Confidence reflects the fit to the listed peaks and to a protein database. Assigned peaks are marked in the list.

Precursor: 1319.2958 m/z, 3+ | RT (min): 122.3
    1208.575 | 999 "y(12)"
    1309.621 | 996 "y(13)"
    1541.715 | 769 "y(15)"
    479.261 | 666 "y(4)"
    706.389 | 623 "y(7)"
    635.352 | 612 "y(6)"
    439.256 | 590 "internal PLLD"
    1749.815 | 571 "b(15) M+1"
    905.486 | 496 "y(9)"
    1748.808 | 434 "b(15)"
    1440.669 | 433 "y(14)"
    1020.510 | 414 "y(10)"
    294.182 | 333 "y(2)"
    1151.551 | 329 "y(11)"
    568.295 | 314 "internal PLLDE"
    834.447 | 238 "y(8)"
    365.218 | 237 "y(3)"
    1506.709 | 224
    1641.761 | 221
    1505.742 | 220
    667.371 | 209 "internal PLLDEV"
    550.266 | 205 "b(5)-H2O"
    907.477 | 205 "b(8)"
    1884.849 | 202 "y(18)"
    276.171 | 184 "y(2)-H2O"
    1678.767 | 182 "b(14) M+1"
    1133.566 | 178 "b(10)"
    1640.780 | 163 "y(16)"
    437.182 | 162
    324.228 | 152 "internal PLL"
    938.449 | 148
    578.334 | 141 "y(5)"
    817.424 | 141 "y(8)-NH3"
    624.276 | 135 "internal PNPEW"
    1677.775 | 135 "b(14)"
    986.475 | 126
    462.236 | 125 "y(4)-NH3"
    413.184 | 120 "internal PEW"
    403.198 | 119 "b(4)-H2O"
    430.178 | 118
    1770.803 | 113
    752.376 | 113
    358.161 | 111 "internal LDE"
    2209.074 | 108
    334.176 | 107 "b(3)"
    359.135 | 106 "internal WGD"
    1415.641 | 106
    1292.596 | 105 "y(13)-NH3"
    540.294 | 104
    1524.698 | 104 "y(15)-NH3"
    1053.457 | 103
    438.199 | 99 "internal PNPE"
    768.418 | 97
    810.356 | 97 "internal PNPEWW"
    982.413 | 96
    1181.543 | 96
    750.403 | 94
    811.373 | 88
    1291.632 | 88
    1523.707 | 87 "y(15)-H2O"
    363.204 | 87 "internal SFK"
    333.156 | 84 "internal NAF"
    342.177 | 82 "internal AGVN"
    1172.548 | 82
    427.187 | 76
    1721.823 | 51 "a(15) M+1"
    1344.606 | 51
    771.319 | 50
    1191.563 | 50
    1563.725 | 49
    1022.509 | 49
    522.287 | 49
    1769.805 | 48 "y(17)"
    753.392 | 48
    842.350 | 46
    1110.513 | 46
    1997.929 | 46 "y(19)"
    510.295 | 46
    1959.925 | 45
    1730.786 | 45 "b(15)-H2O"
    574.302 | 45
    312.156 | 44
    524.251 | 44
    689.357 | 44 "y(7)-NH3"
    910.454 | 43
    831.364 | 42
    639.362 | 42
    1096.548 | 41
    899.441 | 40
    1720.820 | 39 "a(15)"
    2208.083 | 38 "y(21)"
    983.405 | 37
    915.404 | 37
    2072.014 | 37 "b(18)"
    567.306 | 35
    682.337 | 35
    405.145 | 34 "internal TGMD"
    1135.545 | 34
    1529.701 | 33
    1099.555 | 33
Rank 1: GYISFKPNPEWWGDAPLLDEVTMTGMDAQAGVNAFK
How sure: secure
Modifications: none
Chemical formula: C180H263N43O54S2
Theoretical neutral mass: 3954.8597 Da
Mass error: +1.5 ppm
Bonds covered: 23 of 35

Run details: Taxonomy: Microbacterium sp. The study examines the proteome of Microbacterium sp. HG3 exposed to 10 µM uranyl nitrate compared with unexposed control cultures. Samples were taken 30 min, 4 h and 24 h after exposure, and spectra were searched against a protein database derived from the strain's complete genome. Experimental condition: strain: HG3. For digestion, trypsin was used. Instrument: Q Exactive HF.